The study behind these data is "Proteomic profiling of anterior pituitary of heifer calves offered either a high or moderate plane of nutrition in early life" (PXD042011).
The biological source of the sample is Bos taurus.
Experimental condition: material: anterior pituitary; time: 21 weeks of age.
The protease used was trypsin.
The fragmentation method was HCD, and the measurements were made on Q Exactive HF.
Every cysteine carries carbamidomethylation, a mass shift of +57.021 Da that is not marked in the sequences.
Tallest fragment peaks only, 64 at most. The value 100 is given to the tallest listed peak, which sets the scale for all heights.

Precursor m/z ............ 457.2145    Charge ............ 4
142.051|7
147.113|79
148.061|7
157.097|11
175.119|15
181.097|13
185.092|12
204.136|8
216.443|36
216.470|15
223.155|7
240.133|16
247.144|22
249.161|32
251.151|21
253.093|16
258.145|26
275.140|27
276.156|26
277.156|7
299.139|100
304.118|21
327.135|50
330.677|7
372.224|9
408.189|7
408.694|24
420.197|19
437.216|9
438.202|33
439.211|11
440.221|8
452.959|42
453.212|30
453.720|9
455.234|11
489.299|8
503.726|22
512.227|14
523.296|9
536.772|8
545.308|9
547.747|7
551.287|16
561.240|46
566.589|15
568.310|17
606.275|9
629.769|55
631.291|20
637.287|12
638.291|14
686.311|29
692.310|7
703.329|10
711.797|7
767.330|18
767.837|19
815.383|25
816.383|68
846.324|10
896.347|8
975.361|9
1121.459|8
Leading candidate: KYYLHDDREGEGSEK, probability 99%
Modifications: none
Elemental formula: C78H116N22O29
Calculated mass: 1824.8279 Da
Explained intensity: 61%
Backbone bonds with an ion: 9 of 14
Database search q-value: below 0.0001
Protein: Thyroid hormone receptor associated protein 3 (THRAP3, A0A3Q1NI32)
Precursor neutral mass: 1824.829 Da
Order not fixed by the main ion series: D7-E9, G10-S13
Fragment matches: y1+ (147.11); int. LH-CO (223.16); int. YL-CO (249.16); int. LH (251.15); int. HD (253.09); y2-H2O+ (258.15); b2-NH3+ (275.14); y2+ (276.16); int. YL (277.16); int. YY-CO (299.14); int. YY (327.14); b3-H2O+ (437.22); b3-NH3+ (438.20); int. YYL (440.22); precursor-NH3++++ (452.96); precursor-NH3++++ isotope (453.21); b3+ (455.23); y9++ (503.73); y13+++ (512.23); b4-NH3+ (551.29); y10++ (561.24); y14+++ (566.59); b4+ (568.31); y6+ (606.28); y11++ (629.77); y12++ (686.31); b13-NH3++ (767.33); y13++ (767.84); y10+ (1121.46)